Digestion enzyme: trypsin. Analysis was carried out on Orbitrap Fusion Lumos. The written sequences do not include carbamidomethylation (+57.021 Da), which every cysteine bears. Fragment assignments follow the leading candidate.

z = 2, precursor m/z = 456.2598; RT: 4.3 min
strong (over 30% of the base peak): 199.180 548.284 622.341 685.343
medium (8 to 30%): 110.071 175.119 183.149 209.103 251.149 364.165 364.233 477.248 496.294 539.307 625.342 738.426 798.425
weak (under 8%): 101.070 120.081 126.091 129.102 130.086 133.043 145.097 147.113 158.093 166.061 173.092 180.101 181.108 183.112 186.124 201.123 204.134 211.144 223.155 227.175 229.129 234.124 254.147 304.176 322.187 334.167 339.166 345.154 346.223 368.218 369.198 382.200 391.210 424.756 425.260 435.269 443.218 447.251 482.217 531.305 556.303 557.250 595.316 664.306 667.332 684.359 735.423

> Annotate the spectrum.
H immonium (110.071), y1-H2O+ (129.102), y1-NH3+ (130.086), C(cam) immonium (133.043), y1+ (147.113), HA-CO internal (181.108), y2-H2O+ (186.124), a2+ (199.180), y2+ (204.134), HA internal (209.103), LH-CO internal (223.155), b2+ (227.175), LH internal (251.149), LHA internal (322.187), b3-H2O+ (346.223), y3+ (364.165), b3+ (364.233), b4+ (435.269), precursor-H2O++ (447.251), y4+ (477.248), HALC internal (482.217), y5+ (548.284), y6+ (685.343), y7+ (798.425)

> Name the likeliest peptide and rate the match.
#1 ILHALCGK: very strong